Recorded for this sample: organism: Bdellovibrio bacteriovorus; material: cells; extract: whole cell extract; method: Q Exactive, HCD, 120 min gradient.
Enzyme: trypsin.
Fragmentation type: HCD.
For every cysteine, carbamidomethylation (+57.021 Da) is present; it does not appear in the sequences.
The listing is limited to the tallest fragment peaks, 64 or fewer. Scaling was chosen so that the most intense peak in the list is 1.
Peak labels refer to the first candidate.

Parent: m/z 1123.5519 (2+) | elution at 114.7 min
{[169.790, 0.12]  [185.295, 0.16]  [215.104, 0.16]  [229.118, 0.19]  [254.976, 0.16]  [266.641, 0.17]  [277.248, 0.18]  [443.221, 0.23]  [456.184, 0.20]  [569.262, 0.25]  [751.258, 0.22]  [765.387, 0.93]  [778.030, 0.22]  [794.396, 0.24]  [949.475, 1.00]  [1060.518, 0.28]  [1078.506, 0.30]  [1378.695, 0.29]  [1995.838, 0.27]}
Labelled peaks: y4 at 456.18; y5 at 569.26; y7 at 765.39; y9 at 949.48; y10 at 1078.51; b2 at 229.12; b4 at 443.22; y10-H2O at 1060.52; internal VD at 215.10
Likeliest peptide: EVVDLQENQIEPSPVLGNEH, probability 90%
PTMs: none; Calculated mass: 2245.0863 Da; Precursor error: +1.3 ppm; Matched intensity: 63%; Measured neutral mass: 2245.089 Da; Order not shown by the fragments: E1-V2, V3-D4, L5-I10, P12-S13, P14-V15, G17-H20